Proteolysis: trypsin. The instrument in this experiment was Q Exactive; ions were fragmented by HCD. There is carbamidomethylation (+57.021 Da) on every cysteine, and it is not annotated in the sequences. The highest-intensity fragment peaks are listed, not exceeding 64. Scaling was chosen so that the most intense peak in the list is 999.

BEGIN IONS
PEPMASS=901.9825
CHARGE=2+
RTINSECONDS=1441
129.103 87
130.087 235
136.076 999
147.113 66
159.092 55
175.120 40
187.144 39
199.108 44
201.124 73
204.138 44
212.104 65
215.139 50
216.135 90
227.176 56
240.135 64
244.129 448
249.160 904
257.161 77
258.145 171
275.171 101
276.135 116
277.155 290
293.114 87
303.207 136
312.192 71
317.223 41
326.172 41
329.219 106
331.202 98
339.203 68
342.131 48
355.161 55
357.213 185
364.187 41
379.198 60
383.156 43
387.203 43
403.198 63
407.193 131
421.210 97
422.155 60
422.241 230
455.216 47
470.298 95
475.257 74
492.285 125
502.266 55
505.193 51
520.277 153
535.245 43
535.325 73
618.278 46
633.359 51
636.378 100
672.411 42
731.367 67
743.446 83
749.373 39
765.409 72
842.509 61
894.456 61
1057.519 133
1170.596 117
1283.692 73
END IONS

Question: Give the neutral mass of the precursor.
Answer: Neutral mass: 1801.950 Da; formula: (m/z − 1.00728) × 2.

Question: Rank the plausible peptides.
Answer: YISGVILYEETLFQK
Estimated confidence: 99%

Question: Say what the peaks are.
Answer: 129.103 y1-H2O; 130.087 y1-NH3; 136.076 imm(Y); 147.113 y1; 187.144 internal TL-CO; 201.124 internal IS; 215.139 internal TL; 227.176 internal IL; 244.129 internal SGV; 249.160 a2; 257.161 y2-H2O; 258.145 y2-NH3; 275.171 y2; 276.135 internal FQ; 277.155 b2; 293.114 internal YE; 357.213 internal ISGV; 364.187 b3; 403.198 b4-H2O; 421.210 b4; 422.155 internal YEE; 422.241 y3; 492.285 a5; 502.266 b5-H2O; 520.277 b5; 535.325 y4; 633.359 b6; 636.378 y5; 765.409 y6; 894.456 y7; 1057.519 y8; 1170.596 y9; 1283.692 y10

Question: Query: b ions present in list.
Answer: b2, b3, b4, b5 and b6.

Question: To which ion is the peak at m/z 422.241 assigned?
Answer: m/z 422.241 is labelled y3, which refers to the last 3 residues (FQK), charge 1+.